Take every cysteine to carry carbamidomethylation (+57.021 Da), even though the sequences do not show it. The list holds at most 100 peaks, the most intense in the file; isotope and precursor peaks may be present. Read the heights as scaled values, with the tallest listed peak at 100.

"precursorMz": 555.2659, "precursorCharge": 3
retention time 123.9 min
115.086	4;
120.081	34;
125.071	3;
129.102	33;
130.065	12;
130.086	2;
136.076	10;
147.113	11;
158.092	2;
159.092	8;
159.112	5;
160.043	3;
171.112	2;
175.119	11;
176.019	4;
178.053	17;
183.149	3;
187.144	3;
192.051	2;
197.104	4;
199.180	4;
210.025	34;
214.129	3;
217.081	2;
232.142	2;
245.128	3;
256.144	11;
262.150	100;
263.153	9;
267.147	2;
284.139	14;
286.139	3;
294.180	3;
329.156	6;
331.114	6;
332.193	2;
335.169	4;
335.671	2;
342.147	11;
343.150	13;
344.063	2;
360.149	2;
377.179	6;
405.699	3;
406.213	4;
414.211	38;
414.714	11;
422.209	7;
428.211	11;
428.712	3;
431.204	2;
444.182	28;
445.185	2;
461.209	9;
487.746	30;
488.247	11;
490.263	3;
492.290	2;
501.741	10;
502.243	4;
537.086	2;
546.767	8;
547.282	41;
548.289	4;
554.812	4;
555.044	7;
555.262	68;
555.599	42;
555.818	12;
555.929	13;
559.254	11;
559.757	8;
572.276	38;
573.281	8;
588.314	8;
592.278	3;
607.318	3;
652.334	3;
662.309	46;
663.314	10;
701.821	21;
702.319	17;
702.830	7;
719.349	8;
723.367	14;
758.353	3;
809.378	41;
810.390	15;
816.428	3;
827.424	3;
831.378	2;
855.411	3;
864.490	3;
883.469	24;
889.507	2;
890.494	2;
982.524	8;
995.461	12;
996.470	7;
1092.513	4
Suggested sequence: GRDDKPWFDGLDSR
Estimated confidence: 0.99
Also possible: n/a
Modifications: none
Formula: C72H106N22O24
Theoretical neutral mass: 1662.7750 Da
Error: +0.5 ppm
Matched intensity: 60%
Protein match: Protein smoothened (smo, P91682)
Protein's organism: Drosophila melanogaster
Observed mass: 1662.776 Da
Stretches of unproven order: G1-R2
Fragment assignments:
262.150	y2
555.262	p^3
662.309	y6
555.599	p^3 isotope
809.378	y7
547.282	y5
572.276	b5
120.081	immonium F
444.182	b4
701.821	b12^2
702.319	b12^2 isotope
284.139	internal PW
555.929	p^3 2nd isotope
995.461	y8
559.254	b9^2
175.119	y1
256.144	internal PW-28
428.211	b7^2
663.314	y6 isotope
501.741	b8^2
263.153	y2 isotope
159.092	immonium W
573.281	b5 isotope
559.757	b9^2 isotope
996.470	y8 isotope
377.179	y3
329.156	b3
335.169	b6^2
548.289	y5 isotope
197.104	b2-17
1092.513	y9
502.243	b8^2 isotope
428.712	b7^2 isotope
214.129	b2
286.139	internal DGL
490.263	y4
855.411	b7
245.128	y2-17
158.092	y1-17
431.204	internal PWF
360.149	y3-17
171.112	internal GL
335.671	b6^2 isotope
445.185	b4 isotope

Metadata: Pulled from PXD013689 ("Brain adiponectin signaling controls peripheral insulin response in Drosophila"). The specimen is from Drosophila melanogaster. Sample details: material: whole larvae lysate; extract: anti-Myc immunoprecipitation. The peptides result from digestion with trypsin. Analysis was carried out on Q Exactive.